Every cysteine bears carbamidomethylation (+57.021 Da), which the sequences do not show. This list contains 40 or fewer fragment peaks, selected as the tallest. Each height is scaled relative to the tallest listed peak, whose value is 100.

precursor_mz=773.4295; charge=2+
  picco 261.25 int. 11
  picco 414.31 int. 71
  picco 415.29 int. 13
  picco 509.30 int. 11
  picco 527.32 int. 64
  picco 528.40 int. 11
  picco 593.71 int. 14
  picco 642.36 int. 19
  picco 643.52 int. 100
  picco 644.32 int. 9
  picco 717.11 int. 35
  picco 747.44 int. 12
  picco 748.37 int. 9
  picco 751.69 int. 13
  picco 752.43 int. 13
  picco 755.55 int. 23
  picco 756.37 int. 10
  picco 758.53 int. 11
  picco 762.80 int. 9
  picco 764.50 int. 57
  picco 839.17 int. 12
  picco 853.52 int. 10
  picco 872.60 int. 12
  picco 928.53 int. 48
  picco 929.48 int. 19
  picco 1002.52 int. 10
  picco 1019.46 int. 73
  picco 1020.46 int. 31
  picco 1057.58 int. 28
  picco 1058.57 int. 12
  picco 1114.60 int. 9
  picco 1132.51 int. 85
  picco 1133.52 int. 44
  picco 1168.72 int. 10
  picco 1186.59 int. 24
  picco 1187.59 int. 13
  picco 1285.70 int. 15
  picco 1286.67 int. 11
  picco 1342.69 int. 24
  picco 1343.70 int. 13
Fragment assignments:
mz,ion
414.31,y4
527.32,y5 +I
642.36,y6 +D
928.53,y9 +GTK
1057.58,y10 +E
1186.59,y11 +E
593.71,y11++
1285.70,y12 +V
643.52,y12++
717.11,y13++ +F
261.25,b2 +IF
1019.46,b9
1132.51,b10 +I
1342.69,b12 +PI
509.30,y5-H2O
752.43,y7-H2O
853.52,y8-H2O
1002.52,b9-NH3
1114.60,b10-H2O
764.50,prec-H2O++
415.29,y4 iso1
528.40,y5 iso1
929.48,y9 iso1
1020.46,b9 iso1
1058.57,y10 iso1
1133.52,b10 iso1
1187.59,y11 iso1
1286.67,y12 iso1
1343.70,b12 iso1
Candidate: IFVEEGTKDIPIGK (99%)
Calculated mass: 1544.8450 Da | Error: -0.4 ppm | Intensity explained: 87% | Bond coverage: 9 of 13 | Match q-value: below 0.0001 | Order not shown by the fragments: G6-K8, P11-I12, G13-K14

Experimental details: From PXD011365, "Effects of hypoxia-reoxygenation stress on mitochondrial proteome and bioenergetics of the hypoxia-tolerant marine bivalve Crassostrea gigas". The sample under study is from Magallana gigas. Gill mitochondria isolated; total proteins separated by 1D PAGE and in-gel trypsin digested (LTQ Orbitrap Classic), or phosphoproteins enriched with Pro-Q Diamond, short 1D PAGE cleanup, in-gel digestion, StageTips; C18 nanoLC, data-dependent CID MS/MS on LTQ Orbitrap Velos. Sample details: material: gill mitochondria; extract: phosphoprotein-enriched mitochondrial proteins. The digesting enzyme was trypsin. MS2 resolution: low (0.5 m/z tolerance).